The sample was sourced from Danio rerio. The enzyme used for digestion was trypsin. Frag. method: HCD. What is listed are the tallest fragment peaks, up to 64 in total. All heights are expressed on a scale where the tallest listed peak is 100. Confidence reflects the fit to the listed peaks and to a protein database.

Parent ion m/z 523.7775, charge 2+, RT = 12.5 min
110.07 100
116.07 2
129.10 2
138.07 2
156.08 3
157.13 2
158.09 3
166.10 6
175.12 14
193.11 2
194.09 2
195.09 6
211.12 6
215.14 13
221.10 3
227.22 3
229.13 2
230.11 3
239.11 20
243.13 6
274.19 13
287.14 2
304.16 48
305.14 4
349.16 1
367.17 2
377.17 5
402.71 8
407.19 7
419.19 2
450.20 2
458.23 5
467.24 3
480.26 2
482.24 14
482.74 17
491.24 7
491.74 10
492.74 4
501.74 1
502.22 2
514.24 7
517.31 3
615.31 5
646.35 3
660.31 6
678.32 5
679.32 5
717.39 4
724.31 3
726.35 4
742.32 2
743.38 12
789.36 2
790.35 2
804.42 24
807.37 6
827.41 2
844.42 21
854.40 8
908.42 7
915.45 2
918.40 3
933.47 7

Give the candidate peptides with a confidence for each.
LESAEKDVR (almost certain)

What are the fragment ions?
158.09 [y1-NH3], 175.12 [y1], 215.14 [a2], 243.13 [b2], 274.19 [y2], 402.71 [y7²⁺], 458.23 [y8-H2O²⁺], 467.24 [y8²⁺], 517.31 [y4], 646.35 [y5], 717.39 [y6], 804.42 [y7], 915.45 [y8-H2O], 933.47 [y8]
Probable second peptide in the scan: HTQLM[Oxidation]DER, charge 2, m/z 523.24; its peaks: 239.11 [b2], 304.16 [y2], 367.17 [b3], 419.19 [y3], 480.26 [b4], 742.32 [b6], 807.37 [y6], 908.42 [y7]